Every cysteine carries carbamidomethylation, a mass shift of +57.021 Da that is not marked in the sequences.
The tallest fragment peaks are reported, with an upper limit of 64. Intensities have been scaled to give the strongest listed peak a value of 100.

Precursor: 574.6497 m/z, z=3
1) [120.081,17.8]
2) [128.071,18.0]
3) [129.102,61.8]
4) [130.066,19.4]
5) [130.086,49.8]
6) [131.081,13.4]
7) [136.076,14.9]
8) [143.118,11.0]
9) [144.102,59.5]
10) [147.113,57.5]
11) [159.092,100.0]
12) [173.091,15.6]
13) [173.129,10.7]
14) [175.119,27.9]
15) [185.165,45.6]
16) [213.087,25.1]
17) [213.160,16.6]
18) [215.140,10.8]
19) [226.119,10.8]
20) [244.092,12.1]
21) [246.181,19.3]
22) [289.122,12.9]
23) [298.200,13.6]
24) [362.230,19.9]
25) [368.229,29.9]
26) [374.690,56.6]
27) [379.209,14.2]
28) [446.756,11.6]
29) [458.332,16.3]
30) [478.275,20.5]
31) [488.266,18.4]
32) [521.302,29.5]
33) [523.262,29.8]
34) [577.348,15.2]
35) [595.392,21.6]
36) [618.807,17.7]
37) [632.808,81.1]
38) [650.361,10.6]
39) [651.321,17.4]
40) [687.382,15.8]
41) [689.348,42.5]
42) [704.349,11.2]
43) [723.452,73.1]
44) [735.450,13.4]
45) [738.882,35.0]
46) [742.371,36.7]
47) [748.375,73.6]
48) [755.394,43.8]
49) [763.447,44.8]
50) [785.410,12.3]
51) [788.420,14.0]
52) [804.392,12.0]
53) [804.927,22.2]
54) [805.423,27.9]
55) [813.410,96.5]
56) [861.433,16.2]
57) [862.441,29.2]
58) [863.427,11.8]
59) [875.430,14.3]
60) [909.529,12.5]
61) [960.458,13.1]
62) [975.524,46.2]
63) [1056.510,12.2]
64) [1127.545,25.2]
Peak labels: 147.113 y1 +K, 246.181 y2 +V, 173.129 y3++ +V, 458.332 y4 +L, 595.392 y5 +H, 298.200 y5++, 755.394 y13++, 804.927 y14++ +V, 213.160 b2 +IV, 1056.510 b9, 1127.545 b10 +A, 632.808 b11++ +H, 689.348 b12++ +L, 738.882 b13++ +V, 788.420 b14++ +V, 129.102 y1-H2O, 130.086 y1-NH3, 185.165 a2, 159.092 imm W, 805.423 y14++ iso1
Sequences that fit:
1) IVDRDEAWAAHLVVK, probability 0.99
Calculated monoisotopic mass: 1720.9261 Da
Observed mass: 1720.927 Da
Order not shown by the fragments: D3-A9

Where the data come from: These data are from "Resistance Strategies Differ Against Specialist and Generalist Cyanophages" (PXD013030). Experimental condition: organism: Synechococcus; treatment: cyanophage infection. Protease for the digest: trypsin. Instrument: Q Exactive (fragmentation by HCD).